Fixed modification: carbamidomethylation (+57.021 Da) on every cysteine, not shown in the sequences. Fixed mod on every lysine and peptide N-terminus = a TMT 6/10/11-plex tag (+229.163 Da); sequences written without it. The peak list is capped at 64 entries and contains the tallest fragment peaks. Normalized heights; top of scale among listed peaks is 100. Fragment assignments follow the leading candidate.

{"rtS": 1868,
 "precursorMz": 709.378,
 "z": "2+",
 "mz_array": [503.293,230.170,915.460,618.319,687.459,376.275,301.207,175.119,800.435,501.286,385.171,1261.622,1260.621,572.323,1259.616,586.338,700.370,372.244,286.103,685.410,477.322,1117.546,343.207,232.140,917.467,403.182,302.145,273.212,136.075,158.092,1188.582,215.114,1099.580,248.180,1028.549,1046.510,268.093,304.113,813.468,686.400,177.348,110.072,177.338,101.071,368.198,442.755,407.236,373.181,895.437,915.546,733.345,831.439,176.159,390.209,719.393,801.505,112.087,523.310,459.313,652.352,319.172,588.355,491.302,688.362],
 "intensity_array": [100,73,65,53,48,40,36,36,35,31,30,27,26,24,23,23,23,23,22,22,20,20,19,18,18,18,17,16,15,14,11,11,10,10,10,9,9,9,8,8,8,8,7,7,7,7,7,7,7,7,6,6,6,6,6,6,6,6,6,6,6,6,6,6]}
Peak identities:
mz,ion
503.293,y5
230.170,cleaved tag
915.460,b7
618.319,y6
301.207,b1
175.119,y1
800.435,b6
501.286,b3
572.323,b4
700.370,precursor-18^2
372.244,b2
685.410,b5
1117.546,y11
232.140,y2
917.467,y9
302.145,y3-17
273.212,a1
158.092,y1-17
215.114,y2-17
1099.580,b9
1028.549,b8
1046.510,y10
373.181,y4-17
733.345,y7
390.209,y4
112.087,immonium R-17
319.172,y3
Candidate peptides:
  AAEAIDDLASGR, very strong
Bonds covered: 11 of 11

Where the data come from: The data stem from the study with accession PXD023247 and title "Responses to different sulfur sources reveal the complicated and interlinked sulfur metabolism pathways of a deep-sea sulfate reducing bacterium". Sample from Oceanidesulfovibrio marinus. Conditions of this sample: run type: fraction series; strain: CS1; material: cells. The sample was digested using trypsin. Precursors were fragmented using HCD; instrument: Q Exactive Plus.